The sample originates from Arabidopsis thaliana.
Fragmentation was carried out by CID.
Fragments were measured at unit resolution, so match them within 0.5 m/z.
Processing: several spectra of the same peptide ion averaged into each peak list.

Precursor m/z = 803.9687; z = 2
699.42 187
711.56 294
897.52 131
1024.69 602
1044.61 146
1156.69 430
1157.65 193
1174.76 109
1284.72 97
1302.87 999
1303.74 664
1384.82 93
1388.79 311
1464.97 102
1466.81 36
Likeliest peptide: [iTRAQ8plex]-YDDVVFLK[iTRAQ8plex] (fairly high, 90%)
Elemental formula: C62[13C]14H119N15[15N]2O20
Intensity explained: 35%
Residues whose order the peaks leave open: Y1-D2, D3-V5, F6-L7
Peak assignments: 711.56 = y3, 1024.69 = y6, 1156.69 = b7, 1157.65 = b7 isotope